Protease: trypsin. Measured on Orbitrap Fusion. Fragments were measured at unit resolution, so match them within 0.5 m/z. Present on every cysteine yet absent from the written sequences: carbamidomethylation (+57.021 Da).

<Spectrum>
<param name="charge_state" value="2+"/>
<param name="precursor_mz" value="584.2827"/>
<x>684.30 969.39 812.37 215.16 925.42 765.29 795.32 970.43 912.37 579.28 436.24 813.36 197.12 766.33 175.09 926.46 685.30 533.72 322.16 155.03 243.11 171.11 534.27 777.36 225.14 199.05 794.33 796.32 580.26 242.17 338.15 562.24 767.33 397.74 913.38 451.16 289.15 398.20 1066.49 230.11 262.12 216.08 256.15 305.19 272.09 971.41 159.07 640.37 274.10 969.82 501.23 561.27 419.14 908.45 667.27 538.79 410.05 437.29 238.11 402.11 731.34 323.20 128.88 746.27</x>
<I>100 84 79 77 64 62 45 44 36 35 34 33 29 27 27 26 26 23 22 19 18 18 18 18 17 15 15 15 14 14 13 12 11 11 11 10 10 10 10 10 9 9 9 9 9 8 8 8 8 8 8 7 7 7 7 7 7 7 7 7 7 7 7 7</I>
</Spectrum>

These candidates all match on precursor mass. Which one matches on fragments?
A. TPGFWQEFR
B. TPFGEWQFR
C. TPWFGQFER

The answer is A.

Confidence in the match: near certain, 99%
Fragment ions:
969.39,y7
765.29,y5
912.37,y6
579.28,y4
766.33,y5 M+1
175.09,y1
533.72,y8++
322.16,y2
171.11,a2
199.05,b2
580.26,y4 M+1
562.24,y4-NH3
913.38,y6 M+1
451.16,y3
1066.49,y8
256.15,b3
305.19,y2-NH3
159.07,immonium W
238.11,b3-H2O